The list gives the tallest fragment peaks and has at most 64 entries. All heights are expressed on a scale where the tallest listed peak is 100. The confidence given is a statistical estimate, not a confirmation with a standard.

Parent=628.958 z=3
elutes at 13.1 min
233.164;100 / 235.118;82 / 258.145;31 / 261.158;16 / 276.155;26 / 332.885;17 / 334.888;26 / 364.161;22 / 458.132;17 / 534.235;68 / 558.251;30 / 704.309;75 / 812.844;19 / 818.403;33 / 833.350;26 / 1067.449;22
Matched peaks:
276.155 y2
704.309 y6
833.350 y7
534.235 y9^2+
261.158 b2
818.403 b7
258.145 y2-18
558.251 b5-17
233.164 a2
235.118 PH internal
364.161 PHE internal
Best candidate: FIANEKDPHEPSEDEK
Confidence: 0.90
Could also be: none in contention
Formula: C81H121N21O31 | Calculated mass: 1883.8537 Da | Explained intensity: 84% | Cleavages seen: 5 of 15 | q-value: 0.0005 | Measured neutral mass: 1883.852 Da | Residues whose order the peaks leave open: F1-I2, A3-D7, P8-H9, P11-D14, E15-K16

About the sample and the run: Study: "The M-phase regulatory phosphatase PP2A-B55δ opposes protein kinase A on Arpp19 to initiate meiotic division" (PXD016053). The origin of the sample is Xenopus laevis. Digestion of the proteins employed trypsin. The spectra were recorded on Q Exactive Plus.